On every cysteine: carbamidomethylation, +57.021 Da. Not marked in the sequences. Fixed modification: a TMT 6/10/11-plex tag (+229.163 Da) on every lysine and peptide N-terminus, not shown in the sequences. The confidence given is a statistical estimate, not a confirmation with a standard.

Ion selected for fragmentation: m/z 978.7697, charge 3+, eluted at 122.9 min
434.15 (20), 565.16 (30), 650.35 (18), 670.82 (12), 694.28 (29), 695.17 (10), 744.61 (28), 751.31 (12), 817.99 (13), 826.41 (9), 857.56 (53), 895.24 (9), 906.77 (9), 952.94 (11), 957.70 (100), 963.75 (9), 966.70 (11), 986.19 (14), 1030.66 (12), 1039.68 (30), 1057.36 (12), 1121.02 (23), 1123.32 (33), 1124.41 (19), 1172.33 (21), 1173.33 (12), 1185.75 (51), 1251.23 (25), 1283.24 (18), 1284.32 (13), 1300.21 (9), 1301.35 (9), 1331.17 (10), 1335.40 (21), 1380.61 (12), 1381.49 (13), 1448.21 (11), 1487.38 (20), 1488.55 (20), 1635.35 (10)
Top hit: GISYTGSDICGFFQDAEYEMCVR (0.99)
Modified residues: only the fixed ones
Molecular formula: C124[13C]4H189N30[15N]O42S3
Calculated mass: 2933.2873 Da
Precursor error: -0.0 ppm
Bonds covered: 17 of 22
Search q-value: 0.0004
Protein's organism: Mus musculus
Neutral mass: 2933.287 Da
Residues the ladder does not order: G1-Y4, G6-S7, D8-I9
Fragment ions: {"857.56": "y6", "1185.75": "b19^2", "1123.32": "b9", "565.16": "y4", "1039.68": "b17^2", "694.28": "y5", "744.61": "b12^2", "1251.23": "b20^2", "1121.02": "b18^2", "1172.33": "y9", "434.15": "y3", "1488.55": "b12 13C", "1487.38": "b12", "1124.41": "b9 13C", "650.35": "b4", "986.19": "y7", "817.99": "b13^2", "1380.61": "b22^2", "1173.33": "y9 13C", "1057.36": "y8", "751.31": "b5", "670.82": "b11^2", "1331.17": "b21^2", "695.17": "y5 13C", "826.41": "y13^2", "895.24": "b7", "906.77": "y14^2", "1300.21": "y10", "1301.35": "y10 13C"}

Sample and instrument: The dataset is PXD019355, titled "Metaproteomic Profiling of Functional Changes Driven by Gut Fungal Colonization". Sample: Mus musculus. Jejunal tissue lysed by bead-beating, trypsin digested, TMT 6-plex labelled, C18 nanoLC 120 min gradient, Orbitrap Fusion Lumos with MS2 and MS3 (SPS) acquisition. Recorded for this sample: material: jejunal tissue. Digestion: trypsin. MS instrument: Orbitrap Fusion Lumos | fragmentation: CID. The fragment scans are low resolution (about ±0.5 m/z).